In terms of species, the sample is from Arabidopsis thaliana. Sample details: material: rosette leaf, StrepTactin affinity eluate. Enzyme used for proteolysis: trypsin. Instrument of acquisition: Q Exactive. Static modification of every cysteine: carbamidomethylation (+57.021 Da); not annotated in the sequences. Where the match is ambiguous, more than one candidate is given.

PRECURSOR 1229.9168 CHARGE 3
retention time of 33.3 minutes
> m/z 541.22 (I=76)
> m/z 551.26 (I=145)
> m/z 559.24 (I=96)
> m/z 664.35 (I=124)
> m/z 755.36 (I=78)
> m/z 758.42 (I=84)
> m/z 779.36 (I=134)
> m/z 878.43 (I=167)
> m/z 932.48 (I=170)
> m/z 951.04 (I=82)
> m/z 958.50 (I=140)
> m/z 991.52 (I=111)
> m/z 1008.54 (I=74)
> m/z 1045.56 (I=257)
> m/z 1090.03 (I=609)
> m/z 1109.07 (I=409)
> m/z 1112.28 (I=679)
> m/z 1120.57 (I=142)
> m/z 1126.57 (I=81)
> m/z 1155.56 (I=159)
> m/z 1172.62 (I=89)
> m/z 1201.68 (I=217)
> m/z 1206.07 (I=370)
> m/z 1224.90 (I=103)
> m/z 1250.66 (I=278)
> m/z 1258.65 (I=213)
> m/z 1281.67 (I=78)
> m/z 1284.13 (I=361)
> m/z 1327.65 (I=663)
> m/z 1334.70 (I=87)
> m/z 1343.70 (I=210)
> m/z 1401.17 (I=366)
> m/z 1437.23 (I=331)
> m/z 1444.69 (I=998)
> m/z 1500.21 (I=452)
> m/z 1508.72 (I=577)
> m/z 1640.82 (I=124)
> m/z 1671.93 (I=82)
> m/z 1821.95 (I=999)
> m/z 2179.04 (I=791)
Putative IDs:
1) SAAEEALQSFSGVTMPNAEQPFRLNWASFSTGEK	0.90
Modified residues: none
Chemical formula: C162H243N43O54S
Intensity explained: 50%
Measured neutral mass: 3686.729 Da
Order not shown by the fragments: S1-A6, G12-V13, P16-A27, S28-K34
Annotated peaks: 541.22 = b(6)-H2O, 559.24 = b(6), 755.36 = y(7), 1090.03 = y(19) 2+, 1155.56 = y(20) 2+, 1206.07 = y(21) 2+, 1284.13 = y(23) 2+, 1327.65 = y(24) 2+, 1401.17 = y(25) 2+, 1444.69 = y(26) 2+, 1500.21 = y(27)-NH3 2+, 1508.72 = y(27) 2+, 2179.04 = y(19)